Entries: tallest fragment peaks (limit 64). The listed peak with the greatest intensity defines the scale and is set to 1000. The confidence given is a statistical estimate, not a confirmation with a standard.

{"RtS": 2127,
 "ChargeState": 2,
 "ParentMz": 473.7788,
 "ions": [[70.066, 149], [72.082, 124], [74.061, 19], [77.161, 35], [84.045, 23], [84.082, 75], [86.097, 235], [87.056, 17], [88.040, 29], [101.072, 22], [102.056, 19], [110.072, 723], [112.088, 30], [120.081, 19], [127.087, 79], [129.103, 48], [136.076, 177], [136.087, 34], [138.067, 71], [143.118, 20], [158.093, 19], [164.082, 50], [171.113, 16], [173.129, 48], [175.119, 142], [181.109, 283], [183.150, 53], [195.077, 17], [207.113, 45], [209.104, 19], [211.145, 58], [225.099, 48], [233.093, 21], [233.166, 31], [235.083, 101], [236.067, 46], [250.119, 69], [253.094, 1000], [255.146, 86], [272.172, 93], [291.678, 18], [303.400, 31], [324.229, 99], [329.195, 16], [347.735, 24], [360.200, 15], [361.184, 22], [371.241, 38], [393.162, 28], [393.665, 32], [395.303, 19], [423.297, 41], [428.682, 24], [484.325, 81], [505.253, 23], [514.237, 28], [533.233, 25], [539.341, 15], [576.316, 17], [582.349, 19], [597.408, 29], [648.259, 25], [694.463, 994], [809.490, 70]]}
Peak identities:
70.066 imm. P
72.082 imm. V
86.097 imm. L/I
88.040 imm. D
110.072 imm. H
112.088 imm. R-17
158.093 y1-17
175.119 y1
183.150 internal-PI-28
211.145 internal-PI
225.099 a2
235.083 b2-18
253.094 b2
255.146 y2-17
272.172 y2
324.229 internal-PII
347.735 y6^2
371.241 y3
423.297 internal-PIIV
484.325 y4
576.316 b5
597.408 y5
694.463 y6
809.490 y7
First choice: HDPIIVPR
Chance of being right: 0.99
Not ruled out: none in contention
Mods: none
Monoisotopic mass: 945.5396 Da
Explained intensity: 72%
Bonds covered: 7 of 7
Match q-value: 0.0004
Species: Methanococcus maripaludis
Measured neutral mass: 945.543 Da
Residues whose order the peaks leave open: none

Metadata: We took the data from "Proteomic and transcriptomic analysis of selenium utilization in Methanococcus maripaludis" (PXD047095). The specimen is from Methanococcus maripaludis. The study asks which genes and proteins of the methanogenic archaeon Methanococcus maripaludis respond to selenium supply. Five replicate cultures grown with selenite (culture 0) were serially passaged eight times in selenium-free medium (cultures 1 to 8), and the proteome and transcriptome of selenium-adequate and selenium-depleted cells were compared. Selenium sources and putative transporter mutants were further tested with a reporter strain. The sample: strain: JJ (DSM 2067); genome: CP026606; material: cells; medium: McSe medium. The digest was prepared with trypsin. Run on Q Exactive, fragmented with HCD.